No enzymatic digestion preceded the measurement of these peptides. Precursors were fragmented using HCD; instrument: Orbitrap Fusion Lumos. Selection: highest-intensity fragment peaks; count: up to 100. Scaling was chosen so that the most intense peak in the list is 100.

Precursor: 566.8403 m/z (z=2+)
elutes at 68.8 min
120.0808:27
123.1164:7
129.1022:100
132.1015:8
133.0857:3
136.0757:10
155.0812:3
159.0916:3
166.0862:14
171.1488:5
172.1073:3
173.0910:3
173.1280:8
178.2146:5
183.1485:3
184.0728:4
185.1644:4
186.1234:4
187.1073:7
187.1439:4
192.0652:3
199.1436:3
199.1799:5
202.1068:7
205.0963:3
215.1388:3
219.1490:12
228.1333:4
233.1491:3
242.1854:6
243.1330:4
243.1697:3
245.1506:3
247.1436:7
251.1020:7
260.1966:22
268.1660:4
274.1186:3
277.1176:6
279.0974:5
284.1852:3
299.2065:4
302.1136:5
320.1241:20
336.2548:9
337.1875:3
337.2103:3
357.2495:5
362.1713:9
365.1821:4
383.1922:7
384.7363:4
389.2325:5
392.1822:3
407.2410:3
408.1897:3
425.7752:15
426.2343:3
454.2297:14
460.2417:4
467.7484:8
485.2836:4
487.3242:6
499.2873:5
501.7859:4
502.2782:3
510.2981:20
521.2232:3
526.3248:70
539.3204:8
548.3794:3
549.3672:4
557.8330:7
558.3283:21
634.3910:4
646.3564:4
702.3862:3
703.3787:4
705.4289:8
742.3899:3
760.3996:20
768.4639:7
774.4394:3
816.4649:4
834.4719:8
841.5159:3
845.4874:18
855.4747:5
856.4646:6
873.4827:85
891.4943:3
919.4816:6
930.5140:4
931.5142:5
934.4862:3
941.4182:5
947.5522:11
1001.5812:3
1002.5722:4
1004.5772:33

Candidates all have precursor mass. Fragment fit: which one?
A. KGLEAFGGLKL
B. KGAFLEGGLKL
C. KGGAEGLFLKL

A, namely KGLEAFGGLKL.

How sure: 99%
Peaks accounted for: 120.0808 (immonium F), 132.1015 (y1), 186.1234 (b2), 228.1333 (int GGL), 242.1854 (y2-H2O), 243.1697 (y2-NH3), 260.1966 (y2), 299.2065 (b3), 487.3242 (y5), 499.2873 (b5), 557.8330 (parent-H2O++), 558.3283 (parent-NH3++), 634.3910 (y6), 646.3564 (b6), 703.3787 (b7), 705.4289 (y7), 742.3899 (b8-H2O), 760.3996 (b8), 816.4649 (y8-H2O), 834.4719 (y8), 845.4874 (a9), 855.4747 (b9-H2O), 873.4827 (b9), 947.5522 (y9), 1001.5812 (b10), 1004.5772 (y10)